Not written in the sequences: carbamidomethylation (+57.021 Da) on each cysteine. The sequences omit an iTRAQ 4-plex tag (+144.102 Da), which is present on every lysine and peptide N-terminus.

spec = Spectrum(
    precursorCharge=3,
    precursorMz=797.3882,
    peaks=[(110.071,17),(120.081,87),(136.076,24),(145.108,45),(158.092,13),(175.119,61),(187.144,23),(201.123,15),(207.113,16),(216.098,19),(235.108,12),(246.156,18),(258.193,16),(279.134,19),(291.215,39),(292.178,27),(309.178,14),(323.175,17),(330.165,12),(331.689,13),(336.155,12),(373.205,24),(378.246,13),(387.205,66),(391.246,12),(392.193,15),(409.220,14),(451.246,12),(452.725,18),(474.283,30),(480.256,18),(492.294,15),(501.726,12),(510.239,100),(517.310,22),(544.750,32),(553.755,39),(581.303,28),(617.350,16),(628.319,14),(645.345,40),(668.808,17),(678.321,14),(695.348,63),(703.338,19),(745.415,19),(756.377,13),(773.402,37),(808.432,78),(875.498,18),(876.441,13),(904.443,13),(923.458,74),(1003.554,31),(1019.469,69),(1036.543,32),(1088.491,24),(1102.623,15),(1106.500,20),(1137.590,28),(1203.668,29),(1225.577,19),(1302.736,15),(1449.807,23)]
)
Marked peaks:
- 175.119: y1 +R
- 246.156: y2 +A
- 409.220: y3 +Y
- 480.256: y4 +A
- 581.303: y5 +T
- 695.348: y6 +N
- 808.432: y7 +I
- 923.458: y8 +D
- 1036.543: y9 +L
- 1137.590: y10 +T
- 645.345: b4
- 323.175: b4²⁺
- 773.402: b5 +Q
- 387.205: b5²⁺
- 904.443: b6 +M
- 452.725: b6²⁺
- 1019.469: b7 +D
- 510.239: b7²⁺
- 1106.500: b8 +S
- 553.755: b8²⁺
- 158.092: y1-NH3
- 392.193: y3-NH3
- 678.321: y6-NH3
- 628.319: b4-NH3
- 756.377: b5-NH3
- 501.726: b7-NH3²⁺
- 1088.491: b8-H2O
- 544.750: b8-H2O²⁺
- 668.808: b10-H2O²⁺
- 617.350: a4
- 207.113: int SF-CO
- 216.098: int SQ
- 235.108: int SF
- 330.165: int TLD
- 336.155: int SFT
- 120.081: F immonium
- 136.076: Y immonium
- 145.108: whole tag
Sequences that fit:
1. RSQEQMDSFTLDINTAYAR (99%)
Mods: only the fixed ones
Chemical formula: C98[13C]3H160N29[15N]O35S
Matched intensity: 71%
Source protein: MICOS complex subunit Mic60 (Immt, Q8CAQ8)
Protein's organism: Mus musculus
Neutral mass: 2389.143 Da
Order not fixed by the main ion series: R1-E4

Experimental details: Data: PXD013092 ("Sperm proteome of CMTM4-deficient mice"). Sample source (organism): Mus musculus. Conditions of this sample: material: sperm; itraq mix: Cmtm4 knockout and wild type. The proteins underwent trypsin digestion. MS/MS acquired on Q Exactive.